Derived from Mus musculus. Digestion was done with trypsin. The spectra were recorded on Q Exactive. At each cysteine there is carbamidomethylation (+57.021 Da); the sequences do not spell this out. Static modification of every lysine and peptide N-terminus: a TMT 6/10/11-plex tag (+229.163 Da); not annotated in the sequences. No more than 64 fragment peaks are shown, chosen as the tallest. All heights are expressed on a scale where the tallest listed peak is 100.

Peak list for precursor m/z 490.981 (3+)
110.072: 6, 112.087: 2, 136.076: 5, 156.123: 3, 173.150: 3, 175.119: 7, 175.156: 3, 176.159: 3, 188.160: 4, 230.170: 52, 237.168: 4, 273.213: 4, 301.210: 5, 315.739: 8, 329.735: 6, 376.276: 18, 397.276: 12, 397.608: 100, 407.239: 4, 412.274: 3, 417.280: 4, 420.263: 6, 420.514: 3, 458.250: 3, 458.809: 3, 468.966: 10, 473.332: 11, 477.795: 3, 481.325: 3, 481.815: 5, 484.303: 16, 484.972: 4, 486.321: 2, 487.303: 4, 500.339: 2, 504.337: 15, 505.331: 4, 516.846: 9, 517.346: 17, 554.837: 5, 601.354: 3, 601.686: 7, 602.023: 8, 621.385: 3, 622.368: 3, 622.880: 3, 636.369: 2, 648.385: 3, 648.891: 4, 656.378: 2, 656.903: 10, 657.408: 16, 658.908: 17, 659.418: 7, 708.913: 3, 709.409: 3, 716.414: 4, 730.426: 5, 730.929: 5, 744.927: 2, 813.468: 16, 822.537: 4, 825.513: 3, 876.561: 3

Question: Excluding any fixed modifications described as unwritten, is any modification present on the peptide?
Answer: No, none to report.

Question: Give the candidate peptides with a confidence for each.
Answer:
* AKPPDQK [firm, 98%]

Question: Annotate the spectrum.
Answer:
376.28	y_1
504.34	y_2
716.41	y_4
813.47	y_5
407.24	y_5^2+
301.21	b_1
329.74	b_2^2+
484.30	b_5^2+
486.32	y_2-H2O
487.30	y_2-NH3
601.35	y_3-H2O
273.21	a_1
484.97	precursor-H2O^3+
230.17	tag ion

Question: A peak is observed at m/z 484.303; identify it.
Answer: The signal at m/z 484.303 corresponds to b_5^2+, namely the first 5 residues (AKPPD), charge 2+.

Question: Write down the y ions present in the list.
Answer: y1, y2, y4 and y5.

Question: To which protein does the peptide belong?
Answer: Heterogeneous nuclear ribonucleoprotein Q (Syncrip, Q7TMK9), residues 406 to 412.

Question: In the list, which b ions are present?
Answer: b1, b2 and b5.